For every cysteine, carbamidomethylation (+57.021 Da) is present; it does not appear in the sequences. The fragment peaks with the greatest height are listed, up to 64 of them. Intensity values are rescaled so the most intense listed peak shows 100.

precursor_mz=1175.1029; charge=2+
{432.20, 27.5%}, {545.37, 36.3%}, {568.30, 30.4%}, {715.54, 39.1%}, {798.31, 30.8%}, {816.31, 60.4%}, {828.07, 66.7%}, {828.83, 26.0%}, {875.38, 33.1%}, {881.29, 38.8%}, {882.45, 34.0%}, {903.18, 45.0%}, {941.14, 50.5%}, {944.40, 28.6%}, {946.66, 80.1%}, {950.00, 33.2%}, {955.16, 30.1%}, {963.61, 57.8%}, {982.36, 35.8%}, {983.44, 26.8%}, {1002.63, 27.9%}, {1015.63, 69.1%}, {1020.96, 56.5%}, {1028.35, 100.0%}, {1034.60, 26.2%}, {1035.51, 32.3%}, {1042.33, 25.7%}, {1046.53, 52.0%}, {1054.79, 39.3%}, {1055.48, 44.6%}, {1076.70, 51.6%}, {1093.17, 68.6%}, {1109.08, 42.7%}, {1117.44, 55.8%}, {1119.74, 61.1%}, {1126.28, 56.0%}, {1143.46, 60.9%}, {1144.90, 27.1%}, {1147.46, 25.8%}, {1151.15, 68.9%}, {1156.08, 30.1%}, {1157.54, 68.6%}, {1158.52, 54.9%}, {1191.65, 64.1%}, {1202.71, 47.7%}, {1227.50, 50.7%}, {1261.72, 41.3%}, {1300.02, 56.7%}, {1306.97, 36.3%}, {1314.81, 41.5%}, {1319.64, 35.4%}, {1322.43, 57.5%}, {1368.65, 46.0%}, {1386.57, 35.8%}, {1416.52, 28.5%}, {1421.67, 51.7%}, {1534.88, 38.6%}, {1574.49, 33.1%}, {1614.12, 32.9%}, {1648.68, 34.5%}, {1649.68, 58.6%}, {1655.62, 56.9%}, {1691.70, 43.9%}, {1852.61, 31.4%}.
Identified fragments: 432.20 = y4; 545.37 = y5 +I; 715.54 = y7 +GL; 963.61 = y9 +FT; 1076.70 = y10 +I; 1191.65 = y11 +D; 1319.64 = y12 +K; 1648.68 = y15 +DLT; 946.66 = y18++ +SGV; 1028.35 = y19++ +Y; 1386.57 = b12; 1691.70 = b15 +FTG; 798.31 = b7-H2O; 1002.63 = a9; 816.31 = b7 or y8; 903.18 = y17++ or b16++
Assignment: MYYSGVDLTKDIFTGLIGPMK (99%)
Theoretical neutral mass: 2348.1796 Da; Precursor mass error: +4.9 ppm; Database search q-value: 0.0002; Taxon: Rattus norvegicus; Neutral mass: 2348.191 Da; Order not fixed by the main ion series: M1-Y2, S4-V6, D7-T9, F13-T14, G18-K21

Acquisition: In terms of species, the sample is from Rattus norvegicus. The proteins had been digested by trypsin. The instrument in this experiment was LTQ Orbitrap Velos. Low-resolution MS/MS; allow 0.5 m/z on fragment masses.